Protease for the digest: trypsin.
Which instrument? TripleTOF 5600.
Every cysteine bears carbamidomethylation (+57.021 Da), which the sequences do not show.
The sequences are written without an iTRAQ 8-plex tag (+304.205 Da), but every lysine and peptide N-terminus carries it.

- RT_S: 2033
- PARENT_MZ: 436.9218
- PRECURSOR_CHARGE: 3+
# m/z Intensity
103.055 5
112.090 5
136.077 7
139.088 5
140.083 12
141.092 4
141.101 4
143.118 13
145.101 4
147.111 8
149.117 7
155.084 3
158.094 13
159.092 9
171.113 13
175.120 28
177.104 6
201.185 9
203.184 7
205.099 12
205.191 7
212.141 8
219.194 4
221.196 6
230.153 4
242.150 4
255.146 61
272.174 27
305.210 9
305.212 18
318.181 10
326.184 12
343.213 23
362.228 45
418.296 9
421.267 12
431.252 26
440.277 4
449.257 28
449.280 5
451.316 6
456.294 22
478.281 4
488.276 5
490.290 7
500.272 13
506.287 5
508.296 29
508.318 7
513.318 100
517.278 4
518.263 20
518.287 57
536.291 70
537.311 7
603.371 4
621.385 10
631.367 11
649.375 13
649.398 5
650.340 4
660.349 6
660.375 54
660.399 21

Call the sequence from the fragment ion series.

The 3+ precursor ion, m/z 436.9218, has neutral mass 1307.744 Da.

y series, read from the C-terminus, starting from water plus a proton (19.018):
y1 175.120: +156.102 = R
y2 272.174: +97.054 = P
y3 343.213: +71.039 = A
y4 456.294: +113.081 = L/I
y5 513.318: +57.024 = G
y6 660.375: +147.057 = F
Last y ion to MH+: 648.38 = an open gap

b series | from N-terminus | start H+ (1.007):
b1 362.228: +361.221 = G with the terminal +304.21
b3 536.291: +174.063 = a mass that would fit S + S
b4 649.375: +113.084 = L/I

Partial sequence: G[174.063 Da]LFGLAPR. Leu and Ile weigh the same, so both are written L.

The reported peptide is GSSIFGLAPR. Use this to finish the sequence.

SS accounts for the 174.063 gap (calc. 174.064).
Peptide mass: 1307.750 Da (calculated).

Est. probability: 0.99
Fragment annotation:
- internal GL-28, 143.118
- y1-17, 158.094
- internal GL, 171.113
- y1, 175.120
- internal FG-28, 177.104
- internal FG, 205.099
- internal GLA, 242.150
- y2-17, 255.146
- y2, 272.174
- tag ion, 305.212
- internal IFG, 318.181
- y3-17, 326.184
- y3, 343.213
- b1, 362.228
- a2, 421.267
- prec-17(3+), 431.252
- y4, 456.294
- a3, 508.296
- y5, 513.318
- b3-18, 518.287
- b3, 536.291
- a4, 621.385
- b4-18, 631.367
- b4, 649.375
- y6, 660.375